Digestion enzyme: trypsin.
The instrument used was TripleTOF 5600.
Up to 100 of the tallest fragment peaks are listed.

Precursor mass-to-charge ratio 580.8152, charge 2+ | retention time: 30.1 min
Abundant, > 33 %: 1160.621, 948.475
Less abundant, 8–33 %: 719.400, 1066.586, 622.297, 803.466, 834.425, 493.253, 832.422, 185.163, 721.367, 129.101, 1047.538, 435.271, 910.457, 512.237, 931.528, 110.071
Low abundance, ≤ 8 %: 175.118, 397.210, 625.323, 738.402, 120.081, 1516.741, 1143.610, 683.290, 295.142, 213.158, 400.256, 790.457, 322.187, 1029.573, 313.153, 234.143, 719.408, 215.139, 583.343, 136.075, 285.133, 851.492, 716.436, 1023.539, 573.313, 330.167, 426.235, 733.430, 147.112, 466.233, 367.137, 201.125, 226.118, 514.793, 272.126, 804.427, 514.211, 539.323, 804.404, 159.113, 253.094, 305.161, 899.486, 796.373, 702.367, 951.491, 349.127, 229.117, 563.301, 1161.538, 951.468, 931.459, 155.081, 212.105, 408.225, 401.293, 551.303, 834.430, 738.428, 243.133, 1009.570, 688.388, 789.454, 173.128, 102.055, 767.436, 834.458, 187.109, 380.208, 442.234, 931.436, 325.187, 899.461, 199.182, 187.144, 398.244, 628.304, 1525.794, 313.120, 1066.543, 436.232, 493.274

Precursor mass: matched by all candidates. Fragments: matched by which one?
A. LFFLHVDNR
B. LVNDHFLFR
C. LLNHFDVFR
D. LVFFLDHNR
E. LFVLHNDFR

Answer: B
How many b and y ions match? 3 for A, 9 for B, 3 for C, 4 for D and 3 for E.

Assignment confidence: firm, 99%
Peaks accounted for:
110.07 → Imm-H
120.08 → Imm-F
175.12 → y1
185.16 → a2
213.16 → b2
305.16 → y2-NH3
322.19 → y2
367.14 → NDH internal
408.23 → FLF internal
435.27 → y3
442.23 → b4
702.37 → y5-NH3
719.40 → y5
834.43 → y6
931.44 → y7-NH3
948.48 → y7
1047.54 → y8
1160.62 → precursor